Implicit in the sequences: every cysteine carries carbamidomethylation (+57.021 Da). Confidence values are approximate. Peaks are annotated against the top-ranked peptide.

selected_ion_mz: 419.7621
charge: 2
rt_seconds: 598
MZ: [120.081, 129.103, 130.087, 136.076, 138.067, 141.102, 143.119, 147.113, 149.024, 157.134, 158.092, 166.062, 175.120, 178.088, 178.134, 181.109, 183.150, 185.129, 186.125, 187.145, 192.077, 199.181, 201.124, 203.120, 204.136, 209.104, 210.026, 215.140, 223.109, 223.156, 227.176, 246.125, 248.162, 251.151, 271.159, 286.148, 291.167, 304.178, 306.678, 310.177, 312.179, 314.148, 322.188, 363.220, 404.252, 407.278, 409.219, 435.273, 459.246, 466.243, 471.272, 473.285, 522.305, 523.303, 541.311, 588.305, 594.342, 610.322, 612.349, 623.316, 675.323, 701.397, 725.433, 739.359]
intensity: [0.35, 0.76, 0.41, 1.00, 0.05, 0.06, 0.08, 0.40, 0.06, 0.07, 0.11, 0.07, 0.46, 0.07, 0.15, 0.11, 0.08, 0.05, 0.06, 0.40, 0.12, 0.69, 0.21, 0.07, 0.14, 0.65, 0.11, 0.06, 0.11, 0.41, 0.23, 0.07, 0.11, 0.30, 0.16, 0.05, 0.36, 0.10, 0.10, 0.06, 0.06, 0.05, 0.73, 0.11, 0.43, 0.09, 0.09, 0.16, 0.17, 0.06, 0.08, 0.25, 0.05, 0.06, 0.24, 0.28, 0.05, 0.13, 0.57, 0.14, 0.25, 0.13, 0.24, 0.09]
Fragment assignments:
147.11  y1
204.14  y2
291.17  y3
404.25  y4
541.31  y5
271.16  y5(2+)
612.35  y6
306.68  y6(2+)
725.43  y7
363.22  y7(2+)
227.18  b2
435.27  b4
129.10  y1-H2O
130.09  y1-NH3
186.13  y2-H2O
523.30  y5-H2O
594.34  y6-H2O
199.18  a2
407.28  a4
322.19  LAH internal
409.22  AHIS internal
Shortlist: {"ILAHISGK": "99%"}
Modifications: none
Mass error: +2.9 ppm
Share of listed intensity explained: 45%
Bond coverage: 7 of 7
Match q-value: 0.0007
Neutral mass: 837.510 Da
Residues the ladder does not order: none

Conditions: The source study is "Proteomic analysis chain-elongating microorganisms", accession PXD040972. Sample details: organism: Clostridium kluyveri-dominated enrichment culture; material: cell pellet; medium: mineral medium. Proteins were cut into peptides with trypsin. Setup: Q Exactive, HCD.